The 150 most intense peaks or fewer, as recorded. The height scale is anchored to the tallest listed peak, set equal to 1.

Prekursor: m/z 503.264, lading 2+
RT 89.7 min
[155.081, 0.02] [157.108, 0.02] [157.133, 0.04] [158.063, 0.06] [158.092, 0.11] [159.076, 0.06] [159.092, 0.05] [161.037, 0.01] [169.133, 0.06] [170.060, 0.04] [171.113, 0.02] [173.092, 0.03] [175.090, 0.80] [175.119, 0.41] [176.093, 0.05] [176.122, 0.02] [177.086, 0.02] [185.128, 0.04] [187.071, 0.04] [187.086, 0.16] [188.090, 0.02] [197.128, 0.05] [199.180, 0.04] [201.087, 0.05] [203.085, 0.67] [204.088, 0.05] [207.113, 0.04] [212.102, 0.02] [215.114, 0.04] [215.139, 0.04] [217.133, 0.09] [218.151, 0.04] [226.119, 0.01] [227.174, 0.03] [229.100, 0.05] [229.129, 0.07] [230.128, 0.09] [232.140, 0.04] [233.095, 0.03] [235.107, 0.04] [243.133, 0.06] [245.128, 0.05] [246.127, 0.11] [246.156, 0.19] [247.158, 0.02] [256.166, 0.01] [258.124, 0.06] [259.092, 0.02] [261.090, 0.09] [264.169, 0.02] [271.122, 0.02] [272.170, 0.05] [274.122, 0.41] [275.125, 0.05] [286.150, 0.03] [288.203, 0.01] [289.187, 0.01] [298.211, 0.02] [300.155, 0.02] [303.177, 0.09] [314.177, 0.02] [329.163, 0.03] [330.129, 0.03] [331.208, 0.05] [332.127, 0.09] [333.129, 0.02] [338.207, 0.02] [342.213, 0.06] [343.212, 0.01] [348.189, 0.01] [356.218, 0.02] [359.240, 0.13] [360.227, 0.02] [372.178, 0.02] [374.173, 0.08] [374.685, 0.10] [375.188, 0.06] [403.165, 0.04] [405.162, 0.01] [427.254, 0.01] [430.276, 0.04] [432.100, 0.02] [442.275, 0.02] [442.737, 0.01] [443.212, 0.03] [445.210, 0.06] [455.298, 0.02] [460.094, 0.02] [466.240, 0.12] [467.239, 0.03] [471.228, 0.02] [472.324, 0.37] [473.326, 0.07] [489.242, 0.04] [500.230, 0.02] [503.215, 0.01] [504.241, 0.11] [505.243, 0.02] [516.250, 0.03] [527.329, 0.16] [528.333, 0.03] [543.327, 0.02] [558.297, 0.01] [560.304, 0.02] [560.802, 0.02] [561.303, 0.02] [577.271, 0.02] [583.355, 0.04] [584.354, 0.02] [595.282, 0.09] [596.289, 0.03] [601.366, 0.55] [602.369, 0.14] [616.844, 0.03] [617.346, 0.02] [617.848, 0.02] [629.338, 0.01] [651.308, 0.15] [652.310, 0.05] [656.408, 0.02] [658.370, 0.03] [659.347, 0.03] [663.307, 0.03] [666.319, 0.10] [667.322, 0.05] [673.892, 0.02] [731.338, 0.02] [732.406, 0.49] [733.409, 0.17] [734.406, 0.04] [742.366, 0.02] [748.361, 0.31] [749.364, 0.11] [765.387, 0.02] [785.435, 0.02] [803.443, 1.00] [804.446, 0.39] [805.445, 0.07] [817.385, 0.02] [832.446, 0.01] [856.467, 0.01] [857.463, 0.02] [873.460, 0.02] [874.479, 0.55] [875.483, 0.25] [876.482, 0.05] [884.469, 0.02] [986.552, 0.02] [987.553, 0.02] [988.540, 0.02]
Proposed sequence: MAAMELLAR (almost certain)
Modified residues: none
Chemical formula: C42H76N12O12S2
From protein: Aspartate carbamoyltransferase catalytic subunit (pyrB, Q5LX75)
Protein positions: 297-305
Order not shown by the fragments: none
Fragment annotation:
803.443	y7
175.090	a2
203.085	b2
874.479	y8
601.366	y5
732.406	y6
274.122	b3
175.119	y1
804.446	y7 13C
472.324	y4
875.483	y8 13C
246.156	y2
733.409	y6 13C
602.369	y5 13C
359.240	y3
246.127	a3
158.092	y1-NH3
332.127	internal AME
261.090	internal ME
374.173	internal MEL
805.445	y7 13C2
473.326	y4 13C
229.129	y2-NH3
445.210	internal AMEL
342.213	y3-NH3
204.088	b2 13C
876.482	y8 13C2
275.125	b3 13C
176.093	a2 13C
583.355	y5-H2O
199.180	internal LL-CO
157.133	internal LA-CO
403.165	internal AAME
185.128	internal LA
734.406	y6 13C2
227.174	internal LL
233.095	internal ME-CO
584.354	y5-H2O 13C
356.218	internal ELL
157.108	y1-H2O
455.298	y4-NH3
176.122	y1 13C
742.366	b7-H2O
247.158	y2 13C
338.207	internal ELL-H2O
785.435	y7-H2O
333.129	internal AME 13C
298.211	internal LLA
856.467	y8-H2O
405.162	b4
427.254	internal ELLA
Looks chimeric with: IEEALGEVAEYAGR, 3+, precursor 502.92. Ions: y2 232.140, b2 243.133, y3 303.177, b3 372.178, b4 443.212, y4 466.240, y5 595.282, y6 666.319, y7 765.387

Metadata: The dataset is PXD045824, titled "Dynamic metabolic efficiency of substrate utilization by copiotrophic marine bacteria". Organisms in this study: Alteromonas macleodii and Ruegeria pomeroyi DSS-3. Proteolytic enzyme: trypsin. Tandem mass spectra were obtained on Orbitrap Fusion.